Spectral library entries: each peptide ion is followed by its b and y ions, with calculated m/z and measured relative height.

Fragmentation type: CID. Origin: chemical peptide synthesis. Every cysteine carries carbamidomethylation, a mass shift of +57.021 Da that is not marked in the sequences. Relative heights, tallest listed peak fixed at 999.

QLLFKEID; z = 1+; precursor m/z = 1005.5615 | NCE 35
(355.234 81) b3, (502.302 116) b4, (504.266 232) y4, (630.397 70) b5, (651.335 267) y5, (759.440 244) b6, (764.419 139) y6, (872.524 999) b7,
(877.503 70) y7

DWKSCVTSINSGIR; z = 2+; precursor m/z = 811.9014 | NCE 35
(302.114 30) b2, (345.224 10) y3, (430.208 30) b3, (432.257 30) y4, (517.241 70) b4, (539.255 10) b9(2+), (546.299 130) y5, (639.793 20) b11(2+),
(659.383 90) y6, (661.348 470) y12(2+), (668.304 10) b12(2+), (677.271 60) b5, (746.416 220) y7, (754.388 999) y13(2+), (776.340 210) b6, (847.463 340) y8,
(877.387 60) b7, (946.532 160) y9, (964.419 30) b8, (1077.503 50) b9, (1106.562 270) y10, (1191.546 20) b10, (1193.594 669) y11, (1278.578 10) b11,
(1321.689 30) y12, (1448.684 30) b13

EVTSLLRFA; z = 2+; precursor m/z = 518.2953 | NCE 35
(229.118 80) b2, (237.123 320) y2, (330.166 30) b3, (353.716 30) y6(2+), (393.224 719) y3, (400.237 70) b7(2+), (404.240 200) y7(2+), (417.198 30) b4,
(473.771 290) b8(2+), (506.309 999) y4, (530.282 90) b5, (619.393 230) y5, (643.366 120) b6, (706.425 220) y6, (799.467 290) b7, (807.472 400) y7,
(946.536 10) b8

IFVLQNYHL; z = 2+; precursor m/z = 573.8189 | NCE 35
(261.160 569) b2, (269.161 50) y2, (337.666 20) y5(2+), (360.228 390) b3, (432.224 240) y3, (443.743 100) y7(2+), (473.312 130) b4, (508.272 130) b8(2+),
(517.277 140) y8(2+), (546.267 370) y4, (601.371 260) b5, (674.326 450) y5, (715.414 170) b6, (787.410 599) y6, (878.477 30) b7, (886.478 999) y7,
(1033.547 70) y8

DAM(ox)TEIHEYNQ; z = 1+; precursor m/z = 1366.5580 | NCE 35
(564.197 40) b5, (677.281 60) b6, (690.284 609) y5, (803.368 230) y6, (814.340 380) b7, (932.411 70) y7, (943.383 999) b8, (1033.458 100) y8,
(1106.446 929) b9, (1180.494 100) y9, (1220.489 859) b10, (1251.531 380) y10

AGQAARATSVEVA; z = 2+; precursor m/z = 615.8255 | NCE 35
(189.123 30) y2, (257.124 20) b3, (318.166 90) y3, (328.162 30) b4, (399.199 40) b5, (417.234 40) y4, (457.246 70) b10(2+), (487.767 10) y10(2+),
(504.266 90) y5, (521.767 829) b11(2+), (551.796 20) y11(2+), (555.300 30) b6, (571.302 999) b12(2+), (580.307 60) y12(2+), (605.314 20) y6, (626.337 30) b7,
(676.351 10) y7, (727.385 190) b8, (814.417 100) b9, (832.452 20) y8, (903.489 20) y9, (913.485 460) b10, (974.527 10) y10, (1042.528 250) b11

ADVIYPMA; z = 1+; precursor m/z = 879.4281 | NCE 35
(286.140 40) b3, (318.148 270) y3, (399.224 90) b4, (481.212 270) y4, (562.287 999) b5, (594.296 40) y5, (659.340 50) b6, (693.364 10) y6,
(790.380 180) b7

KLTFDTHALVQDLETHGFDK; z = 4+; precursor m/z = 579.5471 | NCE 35
(302.148 10) y5(2+), (352.672 40) y6(2+), (422.222 40) b7(2+), (457.740 60) b8(2+), (466.230 40) y4, (473.735 220) y8(2+), (514.282 60) b9(2+), (537.271 30) y14(3+),
(537.951 10) b14(3+), (563.816 50) b10(2+), (570.953 999) y15(3+), (595.278 20) y10(2+), (603.289 40) y5, (605.329 180) b5, (609.295 10) y16(3+), (627.846 20) b11(2+),
(636.327 30) b17(3+), (644.812 80) y11(2+), (658.318 80) y17(3+), (685.359 270) b12(2+), (692.001 190) y18(3+), (701.354 100) y12(2+), (704.336 50) y6, (706.377 20) b6,
(723.692 180) b19(3+), (729.695 420) y19(3+), (736.873 200) y13(2+), (741.901 20) b13(2+), (805.402 10) y14(2+), (806.422 50) b14(2+), (833.379 40) y7, (855.926 10) y15(2+),
(856.946 20) b15(2+), (913.439 20) y16(2+), (914.473 10) b8, (986.974 30) y17(2+), (1061.490 10) y9